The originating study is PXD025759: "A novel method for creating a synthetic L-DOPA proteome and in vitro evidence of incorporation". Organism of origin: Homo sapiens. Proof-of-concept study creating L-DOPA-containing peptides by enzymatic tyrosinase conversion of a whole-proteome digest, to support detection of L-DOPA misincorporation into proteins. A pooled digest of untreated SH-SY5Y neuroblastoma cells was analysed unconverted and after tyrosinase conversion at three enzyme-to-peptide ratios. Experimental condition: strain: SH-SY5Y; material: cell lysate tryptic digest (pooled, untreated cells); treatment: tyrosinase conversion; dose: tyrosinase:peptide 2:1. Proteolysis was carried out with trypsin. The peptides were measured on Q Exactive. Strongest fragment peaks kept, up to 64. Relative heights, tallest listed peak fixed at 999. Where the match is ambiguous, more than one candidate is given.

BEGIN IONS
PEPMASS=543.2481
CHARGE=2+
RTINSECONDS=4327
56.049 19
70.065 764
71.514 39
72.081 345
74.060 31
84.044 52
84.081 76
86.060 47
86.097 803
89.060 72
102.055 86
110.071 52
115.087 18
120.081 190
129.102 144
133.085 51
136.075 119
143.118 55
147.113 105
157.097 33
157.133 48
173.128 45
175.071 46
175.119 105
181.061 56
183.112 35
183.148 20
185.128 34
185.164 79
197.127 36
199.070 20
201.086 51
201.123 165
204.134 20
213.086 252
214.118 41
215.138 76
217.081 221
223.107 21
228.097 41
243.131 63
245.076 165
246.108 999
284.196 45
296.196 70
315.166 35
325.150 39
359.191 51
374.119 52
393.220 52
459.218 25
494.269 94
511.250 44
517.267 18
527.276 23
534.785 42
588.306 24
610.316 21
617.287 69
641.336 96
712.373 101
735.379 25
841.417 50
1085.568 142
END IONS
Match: DEEAFTFAR [90%]
Modified residues: none | Molecular formula: C48H68N12O17 | Monoisotopic mass: 1084.4825 Da | Backbone bonds with an ion: 6 of 8 | From protein: Cystathionine beta-synthase (CBS, P35520) | Taxon: Homo sapiens
Assignments: {"y1": 175.119, "y3": 393.220, "y4": 494.269, "y5": 641.336, "y6": 712.373, "y7": 841.417, "b2": 245.076, "b3": 374.119, "a2": 217.081, "immonium T": 74.060, "immonium E-H2O": 84.044, "immonium E": 102.055, "immonium F": 120.081}